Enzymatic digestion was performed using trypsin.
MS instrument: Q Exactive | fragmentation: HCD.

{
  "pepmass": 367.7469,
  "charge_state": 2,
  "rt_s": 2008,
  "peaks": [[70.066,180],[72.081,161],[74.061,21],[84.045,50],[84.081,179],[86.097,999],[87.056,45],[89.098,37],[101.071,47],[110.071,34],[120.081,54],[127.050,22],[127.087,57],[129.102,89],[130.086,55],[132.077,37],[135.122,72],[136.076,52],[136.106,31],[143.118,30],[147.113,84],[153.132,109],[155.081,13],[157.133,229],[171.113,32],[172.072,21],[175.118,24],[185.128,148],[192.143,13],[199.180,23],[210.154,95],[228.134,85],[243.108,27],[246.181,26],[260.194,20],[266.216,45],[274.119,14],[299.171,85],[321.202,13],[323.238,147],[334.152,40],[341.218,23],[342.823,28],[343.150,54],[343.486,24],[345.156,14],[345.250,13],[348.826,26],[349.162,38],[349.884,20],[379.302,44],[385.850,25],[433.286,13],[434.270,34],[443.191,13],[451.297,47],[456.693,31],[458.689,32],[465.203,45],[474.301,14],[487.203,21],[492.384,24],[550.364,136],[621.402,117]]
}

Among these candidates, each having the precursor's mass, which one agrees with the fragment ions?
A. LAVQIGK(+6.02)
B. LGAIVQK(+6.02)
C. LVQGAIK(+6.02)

LAVQIGK(+6.02), listed as A.

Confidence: near certain
Peaks accounted for: 153.13 -> y(1); 210.15 -> y(2); 323.24 -> y(3); 451.30 -> y(4); 550.36 -> y(5); 621.40 -> y(6); 185.13 -> b(2); 135.12 -> y(1)-H2O; 136.11 -> y(1)-NH3; 192.14 -> y(2)-H2O; 433.29 -> y(4)-H2O; 434.27 -> y(4)-NH3; 157.13 -> a(2); 143.12 -> internal AV-CO; 171.11 -> internal AV; 228.13 -> internal VQ; 299.17 -> internal AVQ; 341.22 -> internal VQI; 72.08 -> Imm-V; 84.05 -> Imm-Q-NH3; 86.10 -> Imm-L/I; 101.07 -> Imm-Q